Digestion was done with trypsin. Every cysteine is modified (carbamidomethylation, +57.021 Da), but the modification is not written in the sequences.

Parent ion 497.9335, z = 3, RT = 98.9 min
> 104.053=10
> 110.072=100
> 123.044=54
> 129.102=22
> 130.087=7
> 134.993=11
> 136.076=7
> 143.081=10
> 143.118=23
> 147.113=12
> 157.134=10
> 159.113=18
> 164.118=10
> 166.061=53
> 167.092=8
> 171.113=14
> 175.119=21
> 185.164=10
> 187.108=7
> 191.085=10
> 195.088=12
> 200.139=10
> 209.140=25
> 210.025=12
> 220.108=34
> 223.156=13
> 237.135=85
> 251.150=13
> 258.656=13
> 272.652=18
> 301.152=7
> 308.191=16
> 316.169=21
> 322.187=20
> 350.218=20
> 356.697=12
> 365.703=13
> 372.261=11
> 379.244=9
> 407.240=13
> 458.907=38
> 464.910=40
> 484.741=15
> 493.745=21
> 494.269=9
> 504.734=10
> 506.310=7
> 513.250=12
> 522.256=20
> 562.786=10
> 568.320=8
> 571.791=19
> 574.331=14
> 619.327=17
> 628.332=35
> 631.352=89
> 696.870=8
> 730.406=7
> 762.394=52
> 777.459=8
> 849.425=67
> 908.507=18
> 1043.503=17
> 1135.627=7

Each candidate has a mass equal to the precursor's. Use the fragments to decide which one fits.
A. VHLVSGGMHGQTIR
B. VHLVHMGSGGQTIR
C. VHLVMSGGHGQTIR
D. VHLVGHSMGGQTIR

Best fit: D
Series b and y, matched ions: 9 for A, 10 for B, 9 for C and 16 for D.

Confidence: 0.99
Fragment annotation: y1+ (175.12); y5+ (574.33); y6+ (631.35); y7+ (762.39); y8+ (849.43); y9++ (493.75); y10+ (1043.50); y10++ (522.26); y11++ (571.79); y12++ (628.33); y13+++ (464.91); b2+ (237.14); b3+ (350.22); b5+ (506.31); b6++ (322.19); b7+ (730.41); b7++ (365.70); y9-H2O++ (484.74); y10-H2O++ (513.25); y11-H2O++ (562.79); y12-H2O++ (619.33); b7-H2O++ (356.70); a2+ (209.14); int. GH-CO (167.09); int. GH (195.09); int. HL-CO (223.16); int. HL (251.15); int. HLVG (407.24); Imm-M (104.05); Imm-H (110.07)